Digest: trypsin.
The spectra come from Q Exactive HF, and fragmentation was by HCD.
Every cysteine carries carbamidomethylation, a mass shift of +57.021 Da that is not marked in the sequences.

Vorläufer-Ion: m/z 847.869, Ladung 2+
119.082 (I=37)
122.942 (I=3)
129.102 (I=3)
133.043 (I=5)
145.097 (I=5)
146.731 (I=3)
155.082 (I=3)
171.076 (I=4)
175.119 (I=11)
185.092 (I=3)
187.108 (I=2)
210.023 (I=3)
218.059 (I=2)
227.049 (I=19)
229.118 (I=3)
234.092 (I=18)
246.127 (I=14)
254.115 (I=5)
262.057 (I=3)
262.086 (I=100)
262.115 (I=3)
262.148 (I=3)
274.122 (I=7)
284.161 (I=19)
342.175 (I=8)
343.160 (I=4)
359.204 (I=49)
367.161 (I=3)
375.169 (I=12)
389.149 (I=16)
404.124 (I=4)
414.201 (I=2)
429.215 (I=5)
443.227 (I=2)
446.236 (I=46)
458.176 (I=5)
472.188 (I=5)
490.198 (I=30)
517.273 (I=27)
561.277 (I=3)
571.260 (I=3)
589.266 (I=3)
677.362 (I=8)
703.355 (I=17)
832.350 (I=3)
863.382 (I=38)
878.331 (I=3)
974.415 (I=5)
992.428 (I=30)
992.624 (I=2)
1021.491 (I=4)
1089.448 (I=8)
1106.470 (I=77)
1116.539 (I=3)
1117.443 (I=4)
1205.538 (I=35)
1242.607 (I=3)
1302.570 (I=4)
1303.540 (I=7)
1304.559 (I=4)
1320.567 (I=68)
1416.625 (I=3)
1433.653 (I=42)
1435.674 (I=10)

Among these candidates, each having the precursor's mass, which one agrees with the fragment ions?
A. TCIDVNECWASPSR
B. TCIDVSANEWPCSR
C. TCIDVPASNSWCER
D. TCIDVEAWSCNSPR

A. Matches among the b and y ions: 17 for A, 10 for B, 9 for C and 10 for D.

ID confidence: firm, 99%
Fragment annotation: 175.119 -> y1, 262.148 -> y2, 359.204 -> y3, 446.236 -> y4, 517.273 -> y5, 703.355 -> y6, 863.382 -> y7, 992.428 -> y8, 1106.470 -> y9, 1205.538 -> y10, 1320.567 -> y11, 1433.653 -> y12, 262.086 -> b2, 375.169 -> b3, 490.198 -> b4, 589.266 -> b5, 832.350 -> b7, 342.175 -> y3-17, 429.215 -> y4-17, 974.415 -> y8-18, 1089.448 -> y9-17, 1303.540 -> y11-17, 1416.625 -> y12-17, 472.188 -> b4-18, 571.260 -> b5-18, 234.092 -> a2, 185.092 -> internal SP, 229.118 -> internal ID, 246.127 -> internal CI-28, 274.122 -> internal CI, 343.160 -> internal VNE, 389.149 -> internal CID, 404.124 -> internal NEC, 133.043 -> imm C(cam)